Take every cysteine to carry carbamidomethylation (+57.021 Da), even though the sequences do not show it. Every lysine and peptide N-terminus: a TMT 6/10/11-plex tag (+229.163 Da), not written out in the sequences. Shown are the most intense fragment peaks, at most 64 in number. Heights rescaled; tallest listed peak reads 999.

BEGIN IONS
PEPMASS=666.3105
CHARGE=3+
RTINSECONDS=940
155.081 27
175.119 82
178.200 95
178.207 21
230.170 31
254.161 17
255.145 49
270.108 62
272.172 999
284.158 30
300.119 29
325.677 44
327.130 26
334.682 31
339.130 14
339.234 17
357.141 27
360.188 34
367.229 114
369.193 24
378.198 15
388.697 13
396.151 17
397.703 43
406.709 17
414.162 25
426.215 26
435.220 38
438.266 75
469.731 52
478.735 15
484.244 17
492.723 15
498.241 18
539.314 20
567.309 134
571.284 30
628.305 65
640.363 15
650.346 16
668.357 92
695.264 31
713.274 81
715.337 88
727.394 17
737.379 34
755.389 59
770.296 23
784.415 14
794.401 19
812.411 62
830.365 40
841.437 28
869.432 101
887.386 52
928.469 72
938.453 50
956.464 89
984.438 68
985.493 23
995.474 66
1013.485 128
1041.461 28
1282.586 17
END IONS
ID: HAETSGGSGPGDSGPSDPR - 0.99
Modifications: only the fixed ones
Formula: C77[13C]4H126N25[15N]O33
Theoretical neutral mass: 1995.9085 Da
Precursor error: +0.6 ppm
Bond coverage: 16 of 18
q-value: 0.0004
Protein match: Zinc finger CCCH domain-containing protein 4 (Zc3h4, Q6ZPZ3)
Location: 882-900
Species: Mus musculus
Stretches of unproven order: P15-D17
Interpreted peaks: 175.119 (y1 +R), 272.172 (y2 +P), 571.284 (y5 +PSD), 628.305 (y6 +G), 715.337 (y7 +S), 830.365 (y8 +D), 887.386 (y9 +G), 984.438 (y10 +P), 492.723 (y10(2+)), 1041.461 (y11 +G), 367.229 (b1 +H), 438.266 (b2 +A), 567.309 (b3 +E), 284.158 (b3(2+)), 668.357 (b4 +T), 334.682 (b4(2+)), 755.389 (b5 +S), 378.198 (b5(2+)), 812.411 (b6 +G), 406.709 (b6(2+)), 869.432 (b7 +G), 435.220 (b7(2+)), 956.464 (b8 +S), 478.735 (b8(2+)), 1013.485 (b9 +G), 1282.586 (b12 +PGD), 254.161 (y2-H2O), 255.145 (y2-NH3), 369.193 (y3-H2O), 650.346 (b4-H2O), 325.677 (b4-H2O(2+)), 737.379 (b5-H2O), 794.401 (b6-H2O), 397.703 (b6-H2O(2+)), 426.215 (b7-H2O(2+)), 938.453 (b8-H2O), 469.731 (b8-H2O(2+)), 995.474 (b9-H2O), 498.241 (b9-H2O(2+)), 339.234 (a1), 539.314 (a3), 640.363 (a4), 727.394 (a5), 784.415 (a6), 841.437 (a7), 928.469 (a8), 985.493 (a9), 155.081 (int(GP)), 270.108 (int(PGD)), 300.119 (int(PSD)), 327.130 (int(GPGD)), 357.141 (int(PGDS)), 414.162 (int(PGDSG)), 230.170 (tag ion)

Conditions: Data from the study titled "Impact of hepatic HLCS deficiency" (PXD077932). The sample was taken from Mus musculus. Experimental condition: run type: fraction series; material: liver; genotype: Hlcs floxed; time: 24 h fasted; tmt mix: eGFP-injected control and iCre-injected Hlcs liver knockout; fraction: 20. Proteolytic enzyme: trypsin. Precursors were fragmented using HCD; instrument: Orbitrap Fusion Lumos.